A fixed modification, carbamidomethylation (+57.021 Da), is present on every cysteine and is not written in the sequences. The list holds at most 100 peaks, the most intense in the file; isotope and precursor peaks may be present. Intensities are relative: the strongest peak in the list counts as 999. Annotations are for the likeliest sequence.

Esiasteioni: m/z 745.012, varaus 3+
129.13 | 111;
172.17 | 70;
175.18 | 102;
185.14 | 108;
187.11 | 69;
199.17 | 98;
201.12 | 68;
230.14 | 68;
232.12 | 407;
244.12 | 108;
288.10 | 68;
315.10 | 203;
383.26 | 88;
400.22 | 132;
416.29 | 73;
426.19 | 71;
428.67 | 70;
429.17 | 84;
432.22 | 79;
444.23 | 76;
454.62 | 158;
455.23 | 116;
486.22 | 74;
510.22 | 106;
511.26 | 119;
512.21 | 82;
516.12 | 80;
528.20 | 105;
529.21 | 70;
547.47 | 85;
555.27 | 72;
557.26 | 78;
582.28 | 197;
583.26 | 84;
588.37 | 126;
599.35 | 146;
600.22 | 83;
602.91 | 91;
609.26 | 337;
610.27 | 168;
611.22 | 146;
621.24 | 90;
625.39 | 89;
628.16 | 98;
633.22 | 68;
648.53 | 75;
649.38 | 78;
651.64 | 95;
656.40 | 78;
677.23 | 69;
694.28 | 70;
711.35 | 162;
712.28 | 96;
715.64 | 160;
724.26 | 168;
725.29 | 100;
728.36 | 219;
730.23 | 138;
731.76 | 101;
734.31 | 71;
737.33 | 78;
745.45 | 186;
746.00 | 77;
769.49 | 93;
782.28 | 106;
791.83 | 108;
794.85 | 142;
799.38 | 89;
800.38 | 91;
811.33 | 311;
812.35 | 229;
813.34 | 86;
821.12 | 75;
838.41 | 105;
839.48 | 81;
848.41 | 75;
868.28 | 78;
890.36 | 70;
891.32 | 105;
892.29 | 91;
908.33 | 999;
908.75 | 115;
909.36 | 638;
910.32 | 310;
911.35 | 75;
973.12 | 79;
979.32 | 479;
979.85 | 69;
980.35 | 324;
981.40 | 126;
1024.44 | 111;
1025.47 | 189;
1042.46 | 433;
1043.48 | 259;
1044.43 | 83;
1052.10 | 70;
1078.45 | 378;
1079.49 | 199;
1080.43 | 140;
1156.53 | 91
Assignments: 172.17: a2; 175.18: y1; 232.12: y2; 400.22: b4; 510.22: b5-H2O; 511.26: b5-NH3; 528.20: b5; 582.28: b6-NH3; 583.26: b6-NH3 M+1; 599.35: b6; 609.26: y5; 610.27: y5 M+1; 711.35: b7-NH3; 712.28: b7-NH3 M+1; 724.26: y6; 725.29: y6 M+1; 728.36: b7; 799.38: b8; 811.33: y7; 838.41: b9-H2O; 890.36: y8-H2O; 891.32: y8-NH3; 908.33: y8; 979.32: y9; 1024.44: b11-H2O; 1042.46: b11; 1043.48: b11 M+1; 1078.45: y10; 1079.49: y10 M+1
Candidates:
1) QALSQAEAGADIVAPSDMMDGR (confidence 0.99)
Mods: none
Formula: C90H149N27O35S2
Monoisotopic mass: 2232.0151 Da
Share of listed intensity explained: 44%
Cleavages seen: 14 of 21
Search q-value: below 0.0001
Protein match: Delta-aminolevulinic acid dehydratase (Tery_4608, Q10VZ2)
Protein positions: 160-181
Residues whose order the peaks leave open: Q1-S4, G9-D11, M18-D20

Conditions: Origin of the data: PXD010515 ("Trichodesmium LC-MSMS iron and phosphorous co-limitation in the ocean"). Material from Trichodesmium erythraeum IMS101 was analysed. The digesting enzyme was trypsin. Note that the instrument was Orbitrap Fusion. MS2 resolution: low (0.5 m/z tolerance).